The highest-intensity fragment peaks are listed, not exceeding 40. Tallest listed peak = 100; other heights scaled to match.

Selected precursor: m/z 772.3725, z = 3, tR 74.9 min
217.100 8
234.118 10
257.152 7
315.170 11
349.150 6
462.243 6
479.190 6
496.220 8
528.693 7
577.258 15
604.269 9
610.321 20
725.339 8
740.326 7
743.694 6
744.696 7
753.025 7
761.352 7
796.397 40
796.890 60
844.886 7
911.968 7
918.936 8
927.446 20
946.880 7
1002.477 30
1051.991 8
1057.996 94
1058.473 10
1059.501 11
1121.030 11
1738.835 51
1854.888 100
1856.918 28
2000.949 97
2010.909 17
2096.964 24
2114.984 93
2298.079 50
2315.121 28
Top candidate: SLNFDFPDNHEYIITSFQK - high, 90%
Chemical formula: C107H151N25O33
Calculated mass: 2314.0906 Da
Backbone bonds with an ion: 7 of 18
Organism: Flavobacterium johnsoniae
Measured neutral mass: 2314.096 Da
Residues the ladder does not order: S1-L2, P7-Y12, T15-K19
Fragment matches:
610.321	y5+
796.397	y13++
1738.835	y14+
927.446	y15++
2000.949	y16+
2114.984	y17+
1057.996	y17++
315.170	b3+
462.243	b4+
577.258	b5+
740.326	b12++
918.936	y15-NH3++
2096.964	y17-H2O+
844.886	b14-NH3++
2315.121	p+

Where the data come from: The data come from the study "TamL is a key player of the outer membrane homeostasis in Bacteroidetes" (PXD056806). Sample organism: Flavobacterium johnsoniae. Conditions of this sample: medium: CYE medium. Enzyme: trypsin. The instrument in this experiment was timsTOF Pro.